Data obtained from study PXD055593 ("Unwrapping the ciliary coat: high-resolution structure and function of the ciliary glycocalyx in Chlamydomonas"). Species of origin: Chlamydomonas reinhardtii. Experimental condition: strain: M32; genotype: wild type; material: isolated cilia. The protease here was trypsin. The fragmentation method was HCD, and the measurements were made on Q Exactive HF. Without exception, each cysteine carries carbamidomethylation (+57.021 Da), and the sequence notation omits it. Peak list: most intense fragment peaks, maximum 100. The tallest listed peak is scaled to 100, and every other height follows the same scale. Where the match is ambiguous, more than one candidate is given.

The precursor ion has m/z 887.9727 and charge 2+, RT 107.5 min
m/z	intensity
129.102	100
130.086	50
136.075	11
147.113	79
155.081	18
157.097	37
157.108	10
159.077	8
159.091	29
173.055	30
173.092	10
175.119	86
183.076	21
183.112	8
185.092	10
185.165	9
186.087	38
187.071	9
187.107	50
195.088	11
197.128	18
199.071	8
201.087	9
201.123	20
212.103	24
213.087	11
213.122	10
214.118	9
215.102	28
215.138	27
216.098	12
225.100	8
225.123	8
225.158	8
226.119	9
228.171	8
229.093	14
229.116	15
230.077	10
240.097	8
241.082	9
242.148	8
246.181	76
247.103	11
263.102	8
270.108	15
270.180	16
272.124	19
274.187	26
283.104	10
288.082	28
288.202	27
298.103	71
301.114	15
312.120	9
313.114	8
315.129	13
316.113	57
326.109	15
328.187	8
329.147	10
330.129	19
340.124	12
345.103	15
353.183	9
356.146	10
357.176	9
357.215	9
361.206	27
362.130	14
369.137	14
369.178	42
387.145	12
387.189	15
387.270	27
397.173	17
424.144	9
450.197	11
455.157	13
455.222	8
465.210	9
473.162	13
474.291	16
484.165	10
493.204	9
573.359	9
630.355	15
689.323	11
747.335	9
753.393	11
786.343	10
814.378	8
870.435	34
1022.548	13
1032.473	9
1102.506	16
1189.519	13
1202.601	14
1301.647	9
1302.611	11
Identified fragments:
129.102 → a2
130.086 → y1-NH3
147.113 → y1
157.097 → b2
228.171 → y2-H2O
246.181 → y2
270.180 → b3
328.187 → internal VLD
357.215 → b4
361.206 → y3
450.197 → internal STNF
474.291 → y4
573.359 → y5
753.393 → b8
1022.548 → y9
1301.647 → b13
Sequences that fit:
* GVLSTTGHSTNFVLDVK (prob. 99%)
PTMs: none
Chemical formula: C78H127N21O26
Calculated mass: 1773.9261 Da
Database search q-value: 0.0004
Precursor neutral mass: 1773.931 Da
Order taken from the database: G1-V2, T5-H8, S9-F12